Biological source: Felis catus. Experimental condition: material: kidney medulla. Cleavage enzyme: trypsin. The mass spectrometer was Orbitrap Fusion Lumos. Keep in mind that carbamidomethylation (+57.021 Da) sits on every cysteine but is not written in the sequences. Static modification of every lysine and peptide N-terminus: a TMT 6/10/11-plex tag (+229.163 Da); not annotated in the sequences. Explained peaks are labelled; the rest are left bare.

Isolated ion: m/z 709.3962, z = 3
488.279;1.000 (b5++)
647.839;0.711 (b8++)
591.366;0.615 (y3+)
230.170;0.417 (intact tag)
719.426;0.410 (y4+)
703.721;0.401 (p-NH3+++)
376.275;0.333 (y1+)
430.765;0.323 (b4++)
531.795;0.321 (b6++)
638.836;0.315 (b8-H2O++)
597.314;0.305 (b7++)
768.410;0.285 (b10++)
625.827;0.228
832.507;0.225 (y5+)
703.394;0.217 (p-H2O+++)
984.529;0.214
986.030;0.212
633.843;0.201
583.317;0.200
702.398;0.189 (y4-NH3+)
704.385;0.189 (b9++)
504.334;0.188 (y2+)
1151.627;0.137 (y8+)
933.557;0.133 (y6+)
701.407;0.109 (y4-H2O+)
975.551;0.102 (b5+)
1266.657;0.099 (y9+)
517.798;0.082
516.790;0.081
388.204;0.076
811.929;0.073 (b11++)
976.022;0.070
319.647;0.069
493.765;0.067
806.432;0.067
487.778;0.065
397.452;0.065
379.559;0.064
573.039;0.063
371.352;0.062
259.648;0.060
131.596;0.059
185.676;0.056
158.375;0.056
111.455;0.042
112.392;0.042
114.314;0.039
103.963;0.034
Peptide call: KGTDDSMTLQSQK
Est. probability: 99%
Formula: C81[13C]12H159N20[15N]3O30S; Calculated monoisotopic mass: 2125.1658 Da; Precursor error: +0.5 ppm; Explained intensity: 76%